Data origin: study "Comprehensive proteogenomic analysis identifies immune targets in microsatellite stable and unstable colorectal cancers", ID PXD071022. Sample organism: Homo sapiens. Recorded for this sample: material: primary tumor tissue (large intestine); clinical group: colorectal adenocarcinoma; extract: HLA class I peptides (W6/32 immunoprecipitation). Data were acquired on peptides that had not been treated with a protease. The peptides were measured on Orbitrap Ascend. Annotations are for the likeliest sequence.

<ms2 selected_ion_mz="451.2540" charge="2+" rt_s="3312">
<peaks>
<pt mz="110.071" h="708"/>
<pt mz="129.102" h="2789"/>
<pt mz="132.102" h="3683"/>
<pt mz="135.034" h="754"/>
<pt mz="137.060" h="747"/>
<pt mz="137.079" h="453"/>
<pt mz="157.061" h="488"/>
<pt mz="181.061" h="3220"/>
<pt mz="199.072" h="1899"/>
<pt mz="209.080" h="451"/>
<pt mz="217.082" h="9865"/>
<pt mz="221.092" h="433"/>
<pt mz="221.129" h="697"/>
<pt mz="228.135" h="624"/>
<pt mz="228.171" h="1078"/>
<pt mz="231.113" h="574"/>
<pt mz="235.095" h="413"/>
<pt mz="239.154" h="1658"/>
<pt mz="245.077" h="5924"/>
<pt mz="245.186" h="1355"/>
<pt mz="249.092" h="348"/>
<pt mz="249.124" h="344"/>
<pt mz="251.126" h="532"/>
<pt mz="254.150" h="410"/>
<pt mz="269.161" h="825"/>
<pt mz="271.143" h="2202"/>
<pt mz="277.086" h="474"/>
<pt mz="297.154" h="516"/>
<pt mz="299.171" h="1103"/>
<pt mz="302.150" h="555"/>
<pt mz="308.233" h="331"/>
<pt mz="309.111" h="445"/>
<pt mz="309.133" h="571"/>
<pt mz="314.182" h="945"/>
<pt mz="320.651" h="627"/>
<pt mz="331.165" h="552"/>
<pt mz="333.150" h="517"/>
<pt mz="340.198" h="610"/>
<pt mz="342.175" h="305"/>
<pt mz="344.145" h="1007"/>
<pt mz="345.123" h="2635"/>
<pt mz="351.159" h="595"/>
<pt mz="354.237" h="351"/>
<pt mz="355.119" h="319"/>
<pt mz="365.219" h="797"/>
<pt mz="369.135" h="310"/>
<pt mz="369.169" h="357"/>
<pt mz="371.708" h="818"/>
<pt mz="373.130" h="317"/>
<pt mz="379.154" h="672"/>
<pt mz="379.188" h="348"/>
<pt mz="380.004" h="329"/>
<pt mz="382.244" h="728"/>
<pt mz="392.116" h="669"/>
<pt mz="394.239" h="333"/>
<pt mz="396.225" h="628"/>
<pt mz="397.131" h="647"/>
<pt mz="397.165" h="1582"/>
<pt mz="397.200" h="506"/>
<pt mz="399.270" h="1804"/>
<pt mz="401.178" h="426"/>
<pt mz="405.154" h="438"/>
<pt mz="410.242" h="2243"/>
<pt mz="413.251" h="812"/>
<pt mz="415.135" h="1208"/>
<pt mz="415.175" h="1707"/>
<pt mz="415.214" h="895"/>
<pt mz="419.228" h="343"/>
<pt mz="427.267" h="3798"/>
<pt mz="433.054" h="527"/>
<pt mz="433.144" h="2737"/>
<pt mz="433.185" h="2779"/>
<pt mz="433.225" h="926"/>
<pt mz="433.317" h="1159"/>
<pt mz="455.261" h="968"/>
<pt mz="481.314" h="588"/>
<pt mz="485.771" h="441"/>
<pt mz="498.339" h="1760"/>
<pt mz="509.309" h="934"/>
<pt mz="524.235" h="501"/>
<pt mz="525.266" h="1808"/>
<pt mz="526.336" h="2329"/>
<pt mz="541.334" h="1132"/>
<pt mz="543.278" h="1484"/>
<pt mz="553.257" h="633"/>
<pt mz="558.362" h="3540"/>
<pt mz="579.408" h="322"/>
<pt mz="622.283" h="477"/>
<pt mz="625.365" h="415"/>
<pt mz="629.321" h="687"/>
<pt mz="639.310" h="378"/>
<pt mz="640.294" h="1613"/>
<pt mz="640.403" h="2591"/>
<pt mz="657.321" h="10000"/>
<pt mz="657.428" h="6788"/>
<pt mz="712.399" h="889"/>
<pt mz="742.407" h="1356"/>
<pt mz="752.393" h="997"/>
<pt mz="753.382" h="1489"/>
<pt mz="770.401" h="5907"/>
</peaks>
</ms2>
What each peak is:
657.321: b6
217.082: a2
657.428: y6
245.077: b2
770.401: b7
427.267: internal-KANL
132.102: y1
558.362: y5
640.403: y6-NH3
525.266: b5-H2O
640.294: b6-NH3
753.382: b7-NH3
543.278: b5
742.407: a7
245.186: y2
541.334: y5-NH3
299.171: internal-ANL
228.171: internal-VK
344.145: b3
752.393: b7-H2O
314.182: internal-KAN
413.251: internal-VKAN
629.321: a6
320.651: b6-NH3(2+)
228.135: internal-NL
639.310: b6-H2O
Ranking: {"DEVKANLI": 0.95}
Chemical formula: C39H68N10O14; Monoisotopic mass: 900.4916 Da; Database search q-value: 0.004; Protein: Epidermal growth factor receptor kinase substrate 8 (EPS8, Q12929); Residues: 169-176; Organism: Homo sapiens; Precursor neutral mass: 900.493 Da; Order not fixed by the main ion series: D1-E2, K4-A5